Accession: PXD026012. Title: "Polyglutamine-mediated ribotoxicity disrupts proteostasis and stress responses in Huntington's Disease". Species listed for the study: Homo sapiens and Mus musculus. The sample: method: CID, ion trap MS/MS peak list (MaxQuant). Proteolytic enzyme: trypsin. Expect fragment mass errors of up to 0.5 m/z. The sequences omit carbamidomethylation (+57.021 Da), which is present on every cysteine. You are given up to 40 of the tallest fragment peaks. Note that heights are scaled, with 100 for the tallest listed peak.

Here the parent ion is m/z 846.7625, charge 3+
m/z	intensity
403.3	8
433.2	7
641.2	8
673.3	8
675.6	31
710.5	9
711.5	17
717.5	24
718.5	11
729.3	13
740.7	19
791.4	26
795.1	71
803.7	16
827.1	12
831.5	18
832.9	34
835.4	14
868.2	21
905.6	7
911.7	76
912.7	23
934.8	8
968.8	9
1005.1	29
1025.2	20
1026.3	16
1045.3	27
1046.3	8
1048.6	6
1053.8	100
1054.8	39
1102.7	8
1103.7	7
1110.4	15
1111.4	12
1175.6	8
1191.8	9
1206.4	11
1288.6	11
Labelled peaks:
| m/z | ion |
|---|---|
| 675.6 | y12++ |
| 803.7 | y15++ +NAA |
| 868.2 | y16++ +E |
| 911.7 | y17++ +S |
| 1025.2 | y19++ +NL |
| 1053.8 | y20++ +G |
| 1110.4 | y21++ +I |
| 740.7 | y21+++ |
| 1191.8 | y22++ +Y |
| 795.1 | y22+++ |
| 433.2 | b3 +[Carbamyl]-LYI |
| 717.5 | b6 +GNL |
| 791.4 | y7-NH3 |
| 905.6 | a8 |
| 718.5 | b6 isotope |
Potential peptides:
  [Carbamyl]-LYIGNLSENAAPSDLESIFKDAK - 35%